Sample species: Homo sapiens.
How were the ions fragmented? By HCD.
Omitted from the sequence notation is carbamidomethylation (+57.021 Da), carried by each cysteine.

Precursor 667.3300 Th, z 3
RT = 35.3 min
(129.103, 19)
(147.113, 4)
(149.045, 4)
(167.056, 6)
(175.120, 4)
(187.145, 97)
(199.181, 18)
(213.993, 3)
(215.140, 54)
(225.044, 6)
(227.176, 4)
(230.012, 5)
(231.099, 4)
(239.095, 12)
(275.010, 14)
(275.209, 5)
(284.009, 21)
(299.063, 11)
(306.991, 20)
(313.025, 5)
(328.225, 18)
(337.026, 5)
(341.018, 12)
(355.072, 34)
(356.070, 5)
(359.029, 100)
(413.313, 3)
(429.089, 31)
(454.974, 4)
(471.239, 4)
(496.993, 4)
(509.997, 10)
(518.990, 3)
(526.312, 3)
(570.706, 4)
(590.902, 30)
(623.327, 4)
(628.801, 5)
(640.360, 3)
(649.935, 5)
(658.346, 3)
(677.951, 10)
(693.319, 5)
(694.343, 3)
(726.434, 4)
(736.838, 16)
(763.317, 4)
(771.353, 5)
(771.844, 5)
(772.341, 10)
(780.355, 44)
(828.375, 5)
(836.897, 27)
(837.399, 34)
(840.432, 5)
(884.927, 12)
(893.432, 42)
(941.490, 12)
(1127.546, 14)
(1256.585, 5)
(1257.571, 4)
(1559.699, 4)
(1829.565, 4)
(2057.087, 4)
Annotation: y1+ +K = 147.113, y2+ +K = 275.209, y4+ +NH = 526.312, y5+ +N = 640.360, y7+ +EA = 840.432, y8+ +T = 941.490, y8++ = 471.239, y10+ +GE = 1127.546, y11+ +E = 1256.585, y11++ = 628.801, y12++ +E = 693.319, y13++ +S = 736.838, y14+ +S = 1559.699, y14++ = 780.355, y15++ +I = 836.897, y16++ +L = 893.432, b2+ +TI = 215.140, b3+ +L = 328.225, y1-H2O+ = 129.103, y5-NH3+ = 623.327, y14-H2O++ = 771.353, y14-NH3++ = 771.844, y15-NH3++ = 828.375, y16-NH3++ = 884.927, a2+ = 187.145, internal-IL-CO = 199.181, internal-IL = 227.176, internal-ET = 231.099, y15++ iso1 = 837.399
Interpretation: TILISSEEGETEANNHKK - probable
Modified residues: none | Intensity explained: 54% | Cleavages seen: 13 of 17 | Protein's organism: Homo sapiens